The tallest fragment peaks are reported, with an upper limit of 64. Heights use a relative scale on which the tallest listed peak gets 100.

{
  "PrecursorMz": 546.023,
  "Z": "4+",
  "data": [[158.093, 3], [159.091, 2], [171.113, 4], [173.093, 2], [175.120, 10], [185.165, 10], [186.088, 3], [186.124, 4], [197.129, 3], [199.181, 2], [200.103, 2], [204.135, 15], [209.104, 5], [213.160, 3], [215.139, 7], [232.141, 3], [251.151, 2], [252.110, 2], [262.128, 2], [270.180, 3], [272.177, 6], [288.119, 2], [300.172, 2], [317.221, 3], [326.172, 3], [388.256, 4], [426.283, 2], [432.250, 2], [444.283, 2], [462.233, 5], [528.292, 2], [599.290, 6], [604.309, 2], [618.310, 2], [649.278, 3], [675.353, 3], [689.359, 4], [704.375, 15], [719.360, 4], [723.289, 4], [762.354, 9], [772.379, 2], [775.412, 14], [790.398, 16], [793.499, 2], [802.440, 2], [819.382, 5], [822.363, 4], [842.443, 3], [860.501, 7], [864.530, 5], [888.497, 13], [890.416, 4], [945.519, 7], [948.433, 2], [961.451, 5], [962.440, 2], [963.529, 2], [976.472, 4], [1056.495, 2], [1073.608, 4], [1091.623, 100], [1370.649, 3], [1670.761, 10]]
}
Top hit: LVNAIHNEDTLAQYHTEGR
Probability: 0.99
PTMs: none | Calculated mass: 2180.0610 Da | Matched intensity: 18% | Backbone bonds with an ion: 9 of 18 | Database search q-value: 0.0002 | Source protein: Argininosuccinate synthase (argG2, A0ABY3ZE20) | Position in protein: 313-331 | Species: Streptomyces rimosus | Measured neutral mass: 2180.063 Da
Fragment annotation:
* 158.093 = y1-NH3
* 175.120 = y1
* 185.165 = a2
* 213.160 = b2
* 232.141 = y2
* 462.233 = y4
* 599.290 = y5
* 762.354 = y6
* 890.416 = y7
* 961.451 = y8
* 1670.761 = y14

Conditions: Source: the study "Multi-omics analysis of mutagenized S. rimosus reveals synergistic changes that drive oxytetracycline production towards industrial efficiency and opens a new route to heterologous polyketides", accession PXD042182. Species of origin: Streptomyces rimosus subsp. rimosus. Sample conditions: material: cells. The proteins were cleaved with trypsin. Measured on Q Exactive HF. Fragments with a clear isotope pattern were recalculated as singly charged ions.